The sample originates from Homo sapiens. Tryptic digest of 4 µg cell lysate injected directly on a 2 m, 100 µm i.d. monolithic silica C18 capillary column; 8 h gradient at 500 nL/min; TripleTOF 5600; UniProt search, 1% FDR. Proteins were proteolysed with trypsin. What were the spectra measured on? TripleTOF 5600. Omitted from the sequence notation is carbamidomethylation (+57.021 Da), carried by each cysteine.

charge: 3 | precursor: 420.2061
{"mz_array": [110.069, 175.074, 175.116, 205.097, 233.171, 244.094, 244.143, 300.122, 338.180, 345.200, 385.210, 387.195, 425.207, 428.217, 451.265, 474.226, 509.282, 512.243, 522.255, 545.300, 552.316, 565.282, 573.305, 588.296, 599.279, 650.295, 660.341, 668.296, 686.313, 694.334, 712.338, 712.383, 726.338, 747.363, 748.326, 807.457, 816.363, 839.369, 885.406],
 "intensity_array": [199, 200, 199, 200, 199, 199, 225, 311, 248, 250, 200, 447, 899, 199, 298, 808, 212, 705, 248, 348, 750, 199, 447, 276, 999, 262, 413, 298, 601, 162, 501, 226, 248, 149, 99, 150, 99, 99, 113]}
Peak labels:
175.116 y(1)
338.180 y(2)
387.195 b(3)
425.207 y(3)
474.226 b(4)
512.243 y(4)
545.300 a(5)
565.282 y(10)²⁺
573.305 b(5)
599.279 y(5)
660.341 b(6)
668.296 y(6)-H2O
686.313 y(6)
747.363 b(7)
Interpretation: [Acetyl]-STRSVSSSSYR (prob. 0.99)
PTMs: acetylation on the N-terminus
Chemical formula: C50H83N17O21
Theoretical neutral mass: 1257.5949 Da
Intensity explained: 53%
Bonds covered: 9 of 10
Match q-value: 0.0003
Protein match: Vimentin (VIM, P08670)
Residues: 2-12
Observed mass: 1257.596 Da
Order not shown by the fragments: T2-R3